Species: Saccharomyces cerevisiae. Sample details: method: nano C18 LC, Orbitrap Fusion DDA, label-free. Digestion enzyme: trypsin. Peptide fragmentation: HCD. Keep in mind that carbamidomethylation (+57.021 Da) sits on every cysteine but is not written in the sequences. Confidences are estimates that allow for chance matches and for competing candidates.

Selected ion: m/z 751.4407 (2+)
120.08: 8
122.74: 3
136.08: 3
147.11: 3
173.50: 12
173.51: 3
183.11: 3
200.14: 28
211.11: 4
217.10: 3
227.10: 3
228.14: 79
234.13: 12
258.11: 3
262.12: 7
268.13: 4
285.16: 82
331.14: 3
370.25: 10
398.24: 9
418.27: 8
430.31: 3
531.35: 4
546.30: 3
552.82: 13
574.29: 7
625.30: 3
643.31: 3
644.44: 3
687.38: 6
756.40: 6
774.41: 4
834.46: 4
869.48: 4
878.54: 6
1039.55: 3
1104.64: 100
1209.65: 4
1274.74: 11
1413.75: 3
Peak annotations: y1 (147.11); y4 (418.27); y5 (531.35); y6 (644.44); y8 (878.54); y10 (1104.64); y10++ (552.82); y12 (1274.74); b2 (228.14); b3 (285.16); b4 (398.24); b2-NH3 (211.11); b3-NH3 (268.13); a2 (200.14); a4 (370.25); internal-PE (227.10); internal-PESFL (574.29); internal-PESFLI (687.38); imm F (120.08)
Likeliest peptide: NLGIPESFLISIAK (99%)
Modified residues: none; Chemical formula: C70H116N16O20; Calculated mass: 1500.8552 Da; Matched intensity: 81%; Backbone bonds with an ion: 8 of 13; Protein: Sulfite reductase [NADPH] flavoprotein component (MET10, P39692); Protein positions: 485-498; Organism: Saccharomyces cerevisiae; Measured neutral mass: 1500.867 Da
Likely interfering peptide: NFSATGNFGFGIDEHIDLGIK (3+, m/z 751.38): b2 (262.12); y4 (430.31); y9 (1039.55); y11 (1209.65); y13 (1413.75)